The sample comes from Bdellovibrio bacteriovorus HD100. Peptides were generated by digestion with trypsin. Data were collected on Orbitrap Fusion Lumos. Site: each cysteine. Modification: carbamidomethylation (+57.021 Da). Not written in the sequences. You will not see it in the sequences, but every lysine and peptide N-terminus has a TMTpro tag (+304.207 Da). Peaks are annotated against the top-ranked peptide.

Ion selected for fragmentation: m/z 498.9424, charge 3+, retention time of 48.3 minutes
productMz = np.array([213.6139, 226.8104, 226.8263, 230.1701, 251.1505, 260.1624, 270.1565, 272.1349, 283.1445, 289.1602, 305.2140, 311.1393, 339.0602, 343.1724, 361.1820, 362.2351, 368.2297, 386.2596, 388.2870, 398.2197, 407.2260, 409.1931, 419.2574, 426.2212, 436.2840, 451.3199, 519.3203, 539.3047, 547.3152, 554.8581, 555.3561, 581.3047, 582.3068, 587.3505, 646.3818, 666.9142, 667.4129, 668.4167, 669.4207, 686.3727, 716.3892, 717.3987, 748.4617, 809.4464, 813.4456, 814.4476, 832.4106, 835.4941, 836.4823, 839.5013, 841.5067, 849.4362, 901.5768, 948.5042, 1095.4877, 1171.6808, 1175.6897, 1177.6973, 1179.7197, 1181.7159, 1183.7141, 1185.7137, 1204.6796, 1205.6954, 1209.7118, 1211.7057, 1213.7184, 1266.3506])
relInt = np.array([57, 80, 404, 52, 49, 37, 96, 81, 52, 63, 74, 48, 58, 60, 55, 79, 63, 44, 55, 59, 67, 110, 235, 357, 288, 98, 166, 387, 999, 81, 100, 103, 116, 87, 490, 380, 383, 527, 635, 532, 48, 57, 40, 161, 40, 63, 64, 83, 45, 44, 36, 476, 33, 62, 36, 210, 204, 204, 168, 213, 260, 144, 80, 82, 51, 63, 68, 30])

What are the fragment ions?
y(2)+ = 289.1602; y(3)+ = 426.2212; y(3)++ = 213.6139; y(4)+ = 539.3047; y(4)++ = 270.1565; y(5)+ = 686.3727; y(6)+ = 849.4362; y(7)+ = 948.5042; b(1)+ = 362.2351; b(2)+ = 419.2574; b(3)+ = 547.3152; b(4)+ = 646.3818; b(5)+ = 809.4464; y(2)-NH3+ = 272.1349; y(3)-NH3+ = 409.1931; y(6)-NH3+ = 832.4106; a(3)+ = 519.3203; int. IH = 251.1505; int. YF-CO = 283.1445; int. YF = 311.1393; int. FIH = 398.2197; intact tag = 305.2140

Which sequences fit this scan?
{"GGQVYFIHNR": 0.99}

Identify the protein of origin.
Transcription-repair-coupling factor (mfd, Q6MGN1), residues 843 to 852.